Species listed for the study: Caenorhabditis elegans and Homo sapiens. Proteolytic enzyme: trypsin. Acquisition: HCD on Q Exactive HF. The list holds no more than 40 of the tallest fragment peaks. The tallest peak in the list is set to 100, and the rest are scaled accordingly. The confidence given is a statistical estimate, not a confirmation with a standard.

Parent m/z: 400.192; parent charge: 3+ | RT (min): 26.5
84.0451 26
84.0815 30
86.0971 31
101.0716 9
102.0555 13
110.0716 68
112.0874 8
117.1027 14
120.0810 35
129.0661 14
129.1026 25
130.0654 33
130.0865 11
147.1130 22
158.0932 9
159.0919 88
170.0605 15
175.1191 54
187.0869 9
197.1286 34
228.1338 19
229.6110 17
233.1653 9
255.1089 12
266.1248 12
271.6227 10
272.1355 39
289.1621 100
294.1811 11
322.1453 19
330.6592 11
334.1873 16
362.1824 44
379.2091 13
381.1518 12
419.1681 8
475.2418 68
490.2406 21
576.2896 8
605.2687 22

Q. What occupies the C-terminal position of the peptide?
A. That is arginine (R).

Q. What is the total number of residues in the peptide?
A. 9 residues long.

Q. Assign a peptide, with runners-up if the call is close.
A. {"EIHQDTWNR": "confident, 99%"}

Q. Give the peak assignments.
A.
E-H2O immonium: 84.0451
L/I immonium: 86.0971
Q immonium: 101.0716
a1: 102.0555
H immonium: 110.0716
R-NH3 immonium: 112.0874
y1-NH3: 158.0932
W immonium: 159.0919
y1: 175.1191
y3-NH3^2: 229.6110
int. HQ: 266.1248
y2-NH3: 272.1355
y2: 289.1621
b3-H2O: 362.1824
int. IHQ: 379.2091
int. HQD: 381.1518
y3: 475.2418
b4-H2O: 490.2406
y4: 576.2896
b5-H2O: 605.2687

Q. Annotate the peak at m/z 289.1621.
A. m/z: 289.1621 | Ion: y2 | Description: the last 2 residues (NR), charge 1+

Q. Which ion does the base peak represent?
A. The peak at m/z 289.1621 is assigned to y2, which represents the last 2 residues (NR), charge 1+.